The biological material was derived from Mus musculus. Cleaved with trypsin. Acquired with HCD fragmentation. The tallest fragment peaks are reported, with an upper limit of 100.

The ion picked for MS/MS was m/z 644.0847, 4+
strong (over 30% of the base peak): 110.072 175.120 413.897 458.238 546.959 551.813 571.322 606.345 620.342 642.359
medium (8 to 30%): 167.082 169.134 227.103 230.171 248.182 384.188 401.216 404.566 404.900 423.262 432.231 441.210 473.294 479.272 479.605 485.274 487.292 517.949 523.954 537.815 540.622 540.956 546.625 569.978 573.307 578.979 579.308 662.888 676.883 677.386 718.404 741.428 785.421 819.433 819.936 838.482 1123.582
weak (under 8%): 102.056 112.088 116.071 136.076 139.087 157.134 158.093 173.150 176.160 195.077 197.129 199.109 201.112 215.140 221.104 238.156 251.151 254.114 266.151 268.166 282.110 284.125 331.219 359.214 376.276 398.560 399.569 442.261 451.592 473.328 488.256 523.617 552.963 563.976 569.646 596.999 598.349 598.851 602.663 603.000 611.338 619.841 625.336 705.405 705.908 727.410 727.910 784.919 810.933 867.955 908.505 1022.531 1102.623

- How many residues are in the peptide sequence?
  18 residues.

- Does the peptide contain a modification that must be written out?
  Yes, the following: a TMT 6/10/11-plex tag on the N-terminus, a TMT 6/10/11-plex tag on K3 and phosphorylation on S10.

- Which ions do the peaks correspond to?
  imm(E) (102.056), imm(H) (110.072), imm(R-NH3) (112.088), y1-NH3 (158.093), internal PV-CO (169.134), y1 (175.120), internal PV (197.129), internal PE-CO (199.109), y3 2+ (201.112), internal LT (215.140), internal PE (227.103), intact tag (230.171), internal HL (251.151), internal PVA (268.166), internal GPE (284.125), a1 (331.219), b1 (359.214), y3-NH3 (384.188), y3 (401.216), b6 3+ (413.897), b3 2+ (423.262), y4-NH3 (441.210), b7 3+ (451.592), y4 (458.238), b8 3+ (485.274), b4 2+ (487.292), b2 (488.256), b9 3+ (523.617), b5 2+ (551.813), y5 (571.322), b6-H2O 2+ (611.338), b6 2+ (620.342), y6-NH3 (625.336), y6 (642.359), b7 2+ (676.883), b7 2+ iso1 (677.386), b8-H2O 2+ (718.404), b8 2+ (727.410), b8 2+ iso1 (727.910), y7 (741.428), b9 2+ (784.919), b9 2+ iso1 (785.421), b10-H3PO4 2+ (819.433), b10-H3PO4 2+ iso1 (819.936), y8 (838.482), b11-H3PO4 2+ (867.955), y10-H3PO4 (1022.531), b5 (1102.623), y11-H3PO4 (1123.582)

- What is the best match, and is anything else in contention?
    [+229.1629]-EEK[+229.1629]QEHLTDS[+79.9663]PVALGPER (prob. 95%)

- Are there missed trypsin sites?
  The missed-cleavage count is 1, with no cut after K3.

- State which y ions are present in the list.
  y1, y3, y4, y5, y6, y7 and y8.